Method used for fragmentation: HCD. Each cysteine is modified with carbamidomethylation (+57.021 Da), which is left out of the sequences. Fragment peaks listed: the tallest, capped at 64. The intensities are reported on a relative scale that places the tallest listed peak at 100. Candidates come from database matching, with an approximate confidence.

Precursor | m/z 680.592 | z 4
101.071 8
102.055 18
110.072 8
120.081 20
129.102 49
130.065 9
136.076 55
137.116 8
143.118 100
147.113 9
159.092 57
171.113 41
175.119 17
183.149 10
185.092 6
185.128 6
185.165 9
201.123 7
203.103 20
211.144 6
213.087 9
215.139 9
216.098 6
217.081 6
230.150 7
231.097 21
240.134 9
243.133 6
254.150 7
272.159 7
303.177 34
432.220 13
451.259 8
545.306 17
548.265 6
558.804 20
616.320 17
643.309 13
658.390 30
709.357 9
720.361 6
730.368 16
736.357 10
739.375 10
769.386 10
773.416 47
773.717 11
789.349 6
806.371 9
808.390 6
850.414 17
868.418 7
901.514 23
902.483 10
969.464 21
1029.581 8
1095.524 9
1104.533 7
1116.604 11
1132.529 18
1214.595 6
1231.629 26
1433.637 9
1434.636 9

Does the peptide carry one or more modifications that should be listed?
Modified: yes (deamidation on N14).

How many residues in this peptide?
23 amino acid residues.

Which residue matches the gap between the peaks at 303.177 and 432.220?
Subtraction gives 129.043, which matches the residue mass of glutamate (E) (129.043).

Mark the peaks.
143.118: a2, 159.092: immonium W, 136.076: immonium Y, 773.416: y6, 171.113: b2, 303.177: y2, 658.390: y5, 1231.629: y10, 901.514: y7, 231.097: internal TE, 203.103: internal TE-CO, 558.804: y9 2+, 102.055: immonium E, 850.414: y21 3+, 545.306: y4, 616.320: y10 2+, 175.119: y1, 432.220: y3, 643.309: b12-NH3 2+, 773.717: y19 3+, 1116.604: y9, 709.357: y11 2+, 215.139: internal EL-CO, 213.087: internal PD, 101.071: immonium Q, 451.259: y7 2+, 201.123: internal VT, 272.159: b3, 254.150: b3-H2O, 1214.595: y10-NH3, 216.098: internal SQ, 185.092: internal PD-CO, 243.133: internal EL

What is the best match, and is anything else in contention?
  AVTELGRPDAEYWN(+0.98)SQKDLLEQR (99%)

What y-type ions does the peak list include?
y1, y2, y3, y4, y5, y6, y7, y9, y10, y11, y19 and y21.

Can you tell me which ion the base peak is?
m/z 143.118 is a2: the first 2 residues (AV), charge 1+, minus CO.